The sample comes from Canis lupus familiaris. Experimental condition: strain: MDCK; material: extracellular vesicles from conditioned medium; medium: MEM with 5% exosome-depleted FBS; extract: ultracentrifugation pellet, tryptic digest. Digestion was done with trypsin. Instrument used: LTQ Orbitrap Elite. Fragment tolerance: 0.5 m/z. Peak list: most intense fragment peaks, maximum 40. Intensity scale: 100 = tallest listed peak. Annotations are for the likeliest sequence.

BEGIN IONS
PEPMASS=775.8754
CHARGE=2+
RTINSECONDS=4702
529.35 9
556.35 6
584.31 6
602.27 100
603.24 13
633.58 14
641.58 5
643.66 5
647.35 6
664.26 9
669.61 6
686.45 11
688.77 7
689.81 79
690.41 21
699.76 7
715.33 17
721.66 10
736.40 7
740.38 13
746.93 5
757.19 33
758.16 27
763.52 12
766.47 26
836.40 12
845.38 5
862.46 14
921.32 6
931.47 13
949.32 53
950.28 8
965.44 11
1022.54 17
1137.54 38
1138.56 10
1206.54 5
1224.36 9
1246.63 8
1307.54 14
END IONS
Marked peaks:
602.27 → y5
715.33 → y6
862.46 → y7
1022.54 → y8
1137.54 → y9
633.58 → y10^2
689.81 → y11^2
529.35 → b5
836.40 → b7
949.32 → b8
1206.54 → b10
1307.54 → b11
584.31 → y5-18
845.38 → y7-17
931.47 → b8-18
603.24 → y5+i
950.28 → b8+i
1138.56 → y9+i
ID: GDLKDC[Carbamidomethyl]FIPC[Carbamidomethyl]TPK
Certainty: 0.99
Formula: C67H107N17O21S2 | Calculated mass: 1549.7269 Da | Precursor error: +6.0 ppm | Matched intensity: 63% | Source protein: C-1-tetrahydrofolate synthase, cytoplasmic (MTHFD1, A0A8C0QKM5) | Organism: Canis lupus | Residues the ladder does not order: G1-D2, P9-C10, P12-K13